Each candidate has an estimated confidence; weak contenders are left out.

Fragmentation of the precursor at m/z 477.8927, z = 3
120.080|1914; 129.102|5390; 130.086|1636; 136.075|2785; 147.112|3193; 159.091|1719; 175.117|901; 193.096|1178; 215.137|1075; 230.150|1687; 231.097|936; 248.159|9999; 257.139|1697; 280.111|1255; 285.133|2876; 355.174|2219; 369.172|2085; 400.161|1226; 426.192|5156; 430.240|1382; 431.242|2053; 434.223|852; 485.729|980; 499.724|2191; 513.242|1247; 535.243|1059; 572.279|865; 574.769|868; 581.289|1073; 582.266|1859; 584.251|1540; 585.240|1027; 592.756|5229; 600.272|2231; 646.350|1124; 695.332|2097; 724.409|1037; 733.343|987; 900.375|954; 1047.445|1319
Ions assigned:
* 147.112 = y1
* 248.159 = y2
* 434.223 = y4
* 581.289 = y5
* 695.332 = y6
* 285.133 = b2
* 400.161 = b3
* 513.242 = b4
* 600.272 = b5
* 369.172 = b6++
* 426.192 = b7++
* 499.724 = b8++
* 535.243 = b9++
* 592.756 = b10++
* 129.102 = y1-H2O
* 130.086 = y1-NH3
* 230.150 = y2-H2O
* 582.266 = b5-H2O
* 257.139 = a2
* 572.279 = a5
* 120.080 = imm. F
Candidate peptides:
1) HFDLSHNFADTK (99%)
Formula: C64H90N18O20 | Protein: UBX domain-containing protein 3 (ubxn-3, H2L056) | Protein positions: 590-601 | Taxon: Caenorhabditis elegans | Precursor neutral mass: 1430.656 Da | Order not shown by the fragments: H1-F2

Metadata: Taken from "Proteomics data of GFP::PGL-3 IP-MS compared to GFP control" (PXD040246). The biological source of the sample is Caenorhabditis elegans. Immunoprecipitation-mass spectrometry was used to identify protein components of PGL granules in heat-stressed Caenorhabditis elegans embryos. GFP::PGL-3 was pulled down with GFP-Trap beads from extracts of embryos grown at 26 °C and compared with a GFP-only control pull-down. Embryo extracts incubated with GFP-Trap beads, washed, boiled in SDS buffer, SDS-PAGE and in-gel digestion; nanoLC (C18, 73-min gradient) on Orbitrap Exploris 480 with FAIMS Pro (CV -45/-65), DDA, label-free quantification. Sample details: material: embryos; treatment: heat stress (26 °C); extract: GFP-Trap immunoprecipitation. Protein digestion was performed with trypsin. For these measurements the instrument was Orbitrap Exploris 480 and fragmentation was done by HCD.